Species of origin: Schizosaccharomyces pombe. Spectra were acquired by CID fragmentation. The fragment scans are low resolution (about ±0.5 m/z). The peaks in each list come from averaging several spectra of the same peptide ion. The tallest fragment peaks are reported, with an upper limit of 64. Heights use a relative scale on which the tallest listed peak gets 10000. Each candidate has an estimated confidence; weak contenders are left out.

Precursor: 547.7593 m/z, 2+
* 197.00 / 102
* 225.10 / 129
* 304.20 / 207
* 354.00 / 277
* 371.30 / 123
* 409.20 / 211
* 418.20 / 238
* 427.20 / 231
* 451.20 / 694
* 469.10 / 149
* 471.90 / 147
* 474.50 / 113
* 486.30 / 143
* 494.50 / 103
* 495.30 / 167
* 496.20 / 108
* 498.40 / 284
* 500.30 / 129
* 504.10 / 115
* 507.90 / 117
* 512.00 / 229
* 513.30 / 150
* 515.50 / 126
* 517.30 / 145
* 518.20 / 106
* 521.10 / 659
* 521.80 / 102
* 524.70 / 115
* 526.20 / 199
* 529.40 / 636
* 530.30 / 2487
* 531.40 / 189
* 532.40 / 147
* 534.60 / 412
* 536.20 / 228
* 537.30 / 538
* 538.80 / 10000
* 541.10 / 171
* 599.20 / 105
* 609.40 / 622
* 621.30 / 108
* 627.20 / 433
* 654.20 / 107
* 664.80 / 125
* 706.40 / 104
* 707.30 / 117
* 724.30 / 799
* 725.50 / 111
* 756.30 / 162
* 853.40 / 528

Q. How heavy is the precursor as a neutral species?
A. That works out to 1093.504 Da: (m/z − 1.00728) × 2.

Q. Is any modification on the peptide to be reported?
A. No, there is none to report.

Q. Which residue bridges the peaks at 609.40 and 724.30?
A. Spacing 114.90 -> aspartate (D), residue mass 115.03.

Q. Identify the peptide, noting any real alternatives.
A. QIEDGTFER
Conf.: high
Also possible: none in contention

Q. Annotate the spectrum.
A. 304.20 [y2], 451.20 [y3], 609.40 [y5], 724.30 [y6], 853.40 [y7], 427.20 [y7(2+)], 627.20 [b6-17], 538.80 [parent-18(2+)]

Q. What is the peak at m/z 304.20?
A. m/z 304.20 is due to y2, that is, the last 2 residues (ER), charge 1+.

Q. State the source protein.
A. DNA-directed RNA polymerase II subunit rpb1 (rpb1, P36594), residues 1298 to 1306.

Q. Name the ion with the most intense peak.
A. The peak at m/z 538.80 is parent-18(2+): the whole peptide after loss of water.

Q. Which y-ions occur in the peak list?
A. y2, y3, y5, y6 and y7.